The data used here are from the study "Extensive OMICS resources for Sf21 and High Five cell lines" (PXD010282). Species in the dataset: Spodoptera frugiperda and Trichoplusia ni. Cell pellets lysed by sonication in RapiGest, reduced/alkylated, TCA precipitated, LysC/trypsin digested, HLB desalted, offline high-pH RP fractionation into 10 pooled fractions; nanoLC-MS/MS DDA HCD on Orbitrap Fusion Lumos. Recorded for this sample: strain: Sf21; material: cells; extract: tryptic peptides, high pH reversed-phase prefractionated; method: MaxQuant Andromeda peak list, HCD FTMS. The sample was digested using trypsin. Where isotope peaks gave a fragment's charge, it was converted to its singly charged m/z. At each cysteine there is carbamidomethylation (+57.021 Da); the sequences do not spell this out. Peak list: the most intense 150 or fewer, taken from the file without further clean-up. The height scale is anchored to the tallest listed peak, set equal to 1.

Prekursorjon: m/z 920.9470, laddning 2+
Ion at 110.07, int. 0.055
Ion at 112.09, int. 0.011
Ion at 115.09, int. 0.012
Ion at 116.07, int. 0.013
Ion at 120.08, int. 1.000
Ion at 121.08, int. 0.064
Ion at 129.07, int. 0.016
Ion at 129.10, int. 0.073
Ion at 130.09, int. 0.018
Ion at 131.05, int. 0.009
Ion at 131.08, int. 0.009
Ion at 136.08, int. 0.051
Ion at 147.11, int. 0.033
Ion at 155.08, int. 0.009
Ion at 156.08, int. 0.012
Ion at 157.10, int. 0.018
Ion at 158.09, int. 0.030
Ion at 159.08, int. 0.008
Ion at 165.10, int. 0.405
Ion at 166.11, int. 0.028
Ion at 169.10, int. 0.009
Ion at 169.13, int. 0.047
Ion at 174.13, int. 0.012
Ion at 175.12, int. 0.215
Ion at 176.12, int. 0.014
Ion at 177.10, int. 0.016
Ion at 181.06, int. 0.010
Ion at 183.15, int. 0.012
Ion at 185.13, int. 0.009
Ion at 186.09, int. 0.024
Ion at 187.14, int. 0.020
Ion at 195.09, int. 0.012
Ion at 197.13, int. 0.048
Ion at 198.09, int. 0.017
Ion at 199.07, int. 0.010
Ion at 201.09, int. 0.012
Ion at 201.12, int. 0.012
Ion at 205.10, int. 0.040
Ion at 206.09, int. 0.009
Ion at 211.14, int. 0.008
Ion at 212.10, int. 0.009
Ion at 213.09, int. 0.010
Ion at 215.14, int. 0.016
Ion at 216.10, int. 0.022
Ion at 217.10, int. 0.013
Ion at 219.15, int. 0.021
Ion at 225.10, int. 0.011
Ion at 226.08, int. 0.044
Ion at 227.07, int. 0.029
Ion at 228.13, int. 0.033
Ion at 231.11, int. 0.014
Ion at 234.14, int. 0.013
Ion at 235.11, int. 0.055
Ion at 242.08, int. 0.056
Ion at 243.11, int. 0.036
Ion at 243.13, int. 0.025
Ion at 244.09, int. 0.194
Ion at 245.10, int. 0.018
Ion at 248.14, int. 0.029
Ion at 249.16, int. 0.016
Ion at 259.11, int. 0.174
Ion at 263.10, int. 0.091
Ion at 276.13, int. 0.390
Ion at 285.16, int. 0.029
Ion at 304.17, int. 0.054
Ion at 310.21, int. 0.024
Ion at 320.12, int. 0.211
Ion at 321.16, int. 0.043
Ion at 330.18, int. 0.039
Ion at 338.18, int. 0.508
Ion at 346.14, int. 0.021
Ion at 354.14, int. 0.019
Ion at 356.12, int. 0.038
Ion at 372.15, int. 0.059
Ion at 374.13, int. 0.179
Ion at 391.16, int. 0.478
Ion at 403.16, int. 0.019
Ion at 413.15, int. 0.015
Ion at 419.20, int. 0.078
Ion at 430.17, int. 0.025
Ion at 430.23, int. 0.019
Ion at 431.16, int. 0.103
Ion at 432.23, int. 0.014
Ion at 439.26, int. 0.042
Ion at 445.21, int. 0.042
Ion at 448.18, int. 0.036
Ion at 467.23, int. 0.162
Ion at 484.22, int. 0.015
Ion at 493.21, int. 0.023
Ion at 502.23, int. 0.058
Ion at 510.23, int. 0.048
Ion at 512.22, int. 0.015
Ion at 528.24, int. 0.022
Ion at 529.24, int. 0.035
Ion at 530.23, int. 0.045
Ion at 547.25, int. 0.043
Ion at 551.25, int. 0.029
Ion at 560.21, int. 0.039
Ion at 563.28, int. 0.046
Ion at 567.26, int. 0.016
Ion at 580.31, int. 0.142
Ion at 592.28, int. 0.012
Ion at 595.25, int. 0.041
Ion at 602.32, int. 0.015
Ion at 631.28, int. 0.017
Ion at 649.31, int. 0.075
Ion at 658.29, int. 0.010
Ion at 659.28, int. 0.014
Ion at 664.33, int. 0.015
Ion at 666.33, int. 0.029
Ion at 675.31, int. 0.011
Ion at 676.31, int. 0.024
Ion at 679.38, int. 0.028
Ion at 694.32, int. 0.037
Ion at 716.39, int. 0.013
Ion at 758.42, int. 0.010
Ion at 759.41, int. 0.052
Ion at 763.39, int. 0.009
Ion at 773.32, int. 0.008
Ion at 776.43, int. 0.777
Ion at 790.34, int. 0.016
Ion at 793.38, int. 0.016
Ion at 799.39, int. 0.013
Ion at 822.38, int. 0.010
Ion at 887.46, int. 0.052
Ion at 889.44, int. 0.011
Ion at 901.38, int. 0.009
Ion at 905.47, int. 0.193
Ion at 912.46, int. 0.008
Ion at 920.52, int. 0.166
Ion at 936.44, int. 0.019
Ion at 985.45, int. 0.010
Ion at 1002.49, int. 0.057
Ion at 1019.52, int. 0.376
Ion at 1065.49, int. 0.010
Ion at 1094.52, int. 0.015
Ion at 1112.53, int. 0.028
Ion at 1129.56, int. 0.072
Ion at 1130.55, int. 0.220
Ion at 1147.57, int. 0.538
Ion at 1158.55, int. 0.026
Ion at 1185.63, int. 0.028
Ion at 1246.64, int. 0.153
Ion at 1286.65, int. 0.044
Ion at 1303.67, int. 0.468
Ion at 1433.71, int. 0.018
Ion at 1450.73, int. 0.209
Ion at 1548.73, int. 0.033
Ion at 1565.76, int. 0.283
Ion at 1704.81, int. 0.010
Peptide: FQDFGVQNEPVLEYR (prob. 99%)
Elemental formula: C84H121N21O26; Calculated monoisotopic mass: 1839.8792 Da; Intensity explained: 78%; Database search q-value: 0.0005; Organism: Spodoptera frugiperda; Neutral mass: 1839.879 Da
Peak identities: 112.09 -> imm R-NH3, 120.08 -> imm F, 121.08 -> imm F iso1, 129.10 -> int GV-CO, 136.08 -> imm Y, 157.10 -> int GV, 158.09 -> y1-NH3, 169.13 -> int PV-CO, 175.12 -> y1, 176.12 -> y1 iso1, 177.10 -> int FG-CO, 197.13 -> int PV, 205.10 -> int FG, 215.14 -> int LE-CO, 216.10 -> int QD-CO, 228.13 -> int VQ, 235.11 -> int DF-CO, 243.11 -> int QN, 243.13 -> int LE, 244.09 -> int QD, 245.10 -> int QD iso1, 248.14 -> a2, 259.11 -> b2-NH3, 263.10 -> int DF, 276.13 -> b2, 285.16 -> int GVQ, 304.17 -> int FGV, 310.21 -> int PVL, 320.12 -> int DFG, 321.16 -> y2-NH3, 338.18 -> y2, 374.13 -> b3-NH3, 391.16 -> b3, 419.20 -> int DFGV, 439.26 -> int EPVL, 448.18 -> int QDFG, 467.23 -> y3, 563.28 -> y4-NH3, 567.26 -> a5, 580.31 -> y4, 595.25 -> b5, 602.32 -> int PVLEY, 666.33 -> a6, 676.31 -> b6-H2O, 679.38 -> y5, 694.32 -> b6, 758.42 -> y6-H2O, 759.41 -> y6-NH3, 776.43 -> y6, 822.38 -> b7, 887.46 -> y7-H2O, 905.47 -> y7, 1002.49 -> y8-NH3, 1019.52 -> y8, 1129.56 -> y9-H2O, 1130.55 -> y9-NH3, 1147.57 -> y9, 1246.64 -> y10, 1286.65 -> y11-NH3, 1303.67 -> y11, 1433.71 -> y12-NH3, 1450.73 -> y12, 1548.73 -> y13-NH3, 1565.76 -> y13